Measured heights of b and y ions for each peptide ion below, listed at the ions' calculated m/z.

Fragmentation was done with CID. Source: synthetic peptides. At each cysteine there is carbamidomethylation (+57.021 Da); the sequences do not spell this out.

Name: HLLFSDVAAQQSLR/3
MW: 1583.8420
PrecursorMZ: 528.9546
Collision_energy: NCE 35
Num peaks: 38
175.119 7 y1
188.121 1 y3++
251.150 4 b2
252.150 4 y4++
256.155 2 b4++
288.203 18 y2
316.180 10 y5++
351.698 28 y6++
357.184 4 b6++
364.234 4 b3
375.235 34 y3
387.217 34 y7++
406.719 39 b7++
442.237 100 b8++
477.756 72 b9++
494.265 8 y9++
503.294 55 y4
511.303 67 b4
537.781 2 y10++
541.785 20 b10++
598.335 4 b5
605.814 34 b11++
611.315 7 y11++
631.352 66 y5
649.330 37 b12++
702.389 54 y6
705.872 27 b13++
713.362 39 b6
724.399 1 y13++
773.426 31 y7
812.430 46 b7
872.495 1 y8
883.467 32 b8
954.504 8 b9
987.522 1 y9
1074.554 1 y10
1082.563 2 b10
1297.654 1 b12

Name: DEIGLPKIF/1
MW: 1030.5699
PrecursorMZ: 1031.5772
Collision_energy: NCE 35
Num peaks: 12
358.161 1 b3
407.265 2 y3
415.182 4 b4
504.318 75 y4
528.266 6 b5
617.402 3 y5
625.319 2 b6
674.424 10 y6
753.414 7 b7
787.508 17 y7
866.498 100 b8
916.550 18 y8

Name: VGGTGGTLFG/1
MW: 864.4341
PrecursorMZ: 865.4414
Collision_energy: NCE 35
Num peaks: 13
315.166 1 b4
336.192 1 y3
372.188 1 b5
429.209 3 b6
437.239 2 y4
494.261 32 y5
530.257 10 b7
551.282 9 y6
643.341 58 b8
652.330 12 y7
709.352 41 y8
766.373 9 y9
790.409 100 b9

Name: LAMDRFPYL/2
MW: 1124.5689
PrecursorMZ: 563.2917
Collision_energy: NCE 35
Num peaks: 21
185.128 12 b2
294.152 1 b5++
295.165 7 y2
316.169 3 b3
367.686 2 b6++
392.218 36 y3
405.711 2 y6++
416.213 20 b7++
431.196 8 b4
471.231 41 y7++
497.744 100 b8++
506.750 27 y8++
539.286 13 y4
587.297 11 b5
695.388 8 y5
734.365 37 b6
810.414 21 y6
831.418 5 b7
941.455 56 y7
994.482 13 b8
1012.492 8 y8

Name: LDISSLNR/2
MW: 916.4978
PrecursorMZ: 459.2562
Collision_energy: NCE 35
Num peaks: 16
175.119 3 y1
229.118 37 b2
245.143 8 y4++
288.659 1 y5++
289.162 11 y2
342.202 27 b3
345.201 27 y6++
402.246 15 y3
429.234 16 b4
489.278 39 y4
516.266 6 b5
576.310 100 y5
629.350 8 b6
689.394 90 y6
743.393 3 b7
804.421 11 y7

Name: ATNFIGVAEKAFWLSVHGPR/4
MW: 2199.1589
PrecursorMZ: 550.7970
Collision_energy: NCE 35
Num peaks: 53
156.089 1 y4+++
165.100 1 y3++
173.092 9 b2
175.119 5 y1
189.112 1 y5+++
218.122 1 y6+++
233.630 11 y4++
272.172 4 y2
283.164 2 y5++
287.135 6 b3
317.843 2 y8+++
329.193 11 y3
383.222 6 y7++
433.244 7 y11+++
434.203 14 b4
466.252 20 y4
476.258 15 y12+++
476.262 15 y8++
499.937 19 y13+++
516.280 12 b10++
532.960 100 y14+++
549.796 1 y9++
565.320 10 y5
585.314 9 y10++
589.662 36 y16+++
604.309 10 b6
624.665 9 b17+++
625.332 4 b12++
638.684 85 y17+++
643.672 4 b18+++
649.362 12 y11++
652.353 22 y6
703.377 7 b7
713.883 59 y12++
718.372 4 b13++
749.402 9 y13++
765.437 5 y7
774.414 4 b8
798.936 6 y14++
818.430 2 b15++
827.447 28 y15++
883.989 15 y16++
903.457 3 b9
936.494 1 b17++
951.516 2 y8
957.523 1 y17++
965.005 1 b18++
1014.544 1 y18++
1031.552 1 b10
1065.068 1 y19++
1098.584 1 y9
1102.589 1 b11
1169.621 1 y10

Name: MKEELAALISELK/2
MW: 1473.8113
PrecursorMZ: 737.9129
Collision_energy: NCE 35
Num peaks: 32
260.143 28 b2
260.197 28 y2
387.197 2 b7++
387.242 2 y7++
389.185 21 b3
389.239 21 y3
422.761 1 y8++
476.271 38 y4
479.303 2 y9++
500.281 10 b9++
518.228 11 b4
543.797 1 b10++
543.824 1 y10++
589.356 35 y5
608.318 2 b11++
608.345 2 y11++
631.312 31 b5
672.393 31 y12++
702.349 64 b6
702.440 64 y6
773.386 75 b7
773.477 75 y7
844.514 86 y8
886.470 25 b8
957.598 43 y9
999.554 34 b9
1086.586 48 b10
1086.641 48 y10
1215.629 100 b11
1215.683 100 y11
1328.713 10 b12
1343.778 4 y12

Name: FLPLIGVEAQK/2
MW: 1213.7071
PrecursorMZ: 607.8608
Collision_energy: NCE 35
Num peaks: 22
261.160 6 b2
275.171 1 y2
316.174 1 y6++
346.208 2 y3
358.213 1 b3
429.258 1 y8++
471.297 3 b4
475.251 5 y4
477.785 100 y9++
534.327 1 y10++
574.320 5 y5
584.381 14 b5
631.341 17 y6
641.402 2 b6
740.471 4 b7
744.425 6 y7
857.509 1 y8
869.513 2 b8
940.550 1 b9
954.562 25 y9
1067.646 2 y10
1068.609 3 b10

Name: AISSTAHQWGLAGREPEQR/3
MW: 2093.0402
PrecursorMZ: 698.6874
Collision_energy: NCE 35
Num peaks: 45
216.614 1 y3++
265.140 1 y4++
272.160 2 b3
303.178 13 y2
334.672 1 b7++
359.193 1 b4
407.712 1 y6++
432.220 1 y3
436.223 1 y7++
460.240 1 b5
471.741 1 y8++
491.741 1 b9++
528.283 1 y9++
529.273 6 y4
531.277 1 b6
556.794 5 y10++
612.312 1 b12++
649.834 5 y11++
658.315 1 y5
668.336 3 b7
713.863 12 y12++
718.873 1 b14++
782.392 38 y13++
783.395 18 b15++
796.395 3 b8
814.417 1 y6
817.911 25 y14++
831.921 1 b16++
868.435 16 y15++
871.438 1 y7
896.442 30 b17++
911.951 20 y16++
942.475 1 y8
955.467 100 y17++
960.472 3 b18++
982.474 1 b9
1039.496 1 b10
1055.559 1 y9
1112.581 1 y10
1152.580 1 b11
1223.617 1 b12
1280.638 1 b13
1298.660 1 y11
1436.739 1 b14
1735.862 1 y15

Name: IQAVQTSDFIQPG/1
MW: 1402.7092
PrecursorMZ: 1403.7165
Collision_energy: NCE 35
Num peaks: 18
412.255 1 b4
414.235 1 y4
540.314 1 b5
561.303 1 y5
641.362 1 b6
676.330 1 y6
728.394 1 b7
763.362 1 y7
843.421 4 b8
864.410 1 y8
990.489 18 b9
992.468 3 y9
1091.537 1 y10
1103.573 51 b10
1162.574 1 y11
1231.632 100 b11
1290.632 1 y12
1328.684 2 b12

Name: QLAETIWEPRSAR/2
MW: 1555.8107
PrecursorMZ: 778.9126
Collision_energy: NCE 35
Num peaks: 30
242.150 3 b2
246.156 1 y2
313.187 4 b3
333.188 8 y3
358.196 1 y6++
442.230 4 b4
451.236 3 y7++
489.289 2 y4
543.277 3 b5
558.301 49 y9++
586.342 100 y5
622.823 9 y10++
656.338 5 b11++
656.361 5 b6
658.341 19 y11++
691.857 4 b12++
714.883 22 y12++
715.385 16 y6
842.441 5 b7
901.464 14 y7
971.483 12 b8
1014.548 5 y8
1068.536 1 b9
1115.596 8 y9
1224.637 3 b10
1244.638 2 y10
1311.669 3 b11
1315.675 6 y11
1382.706 12 b12
1428.759 1 y12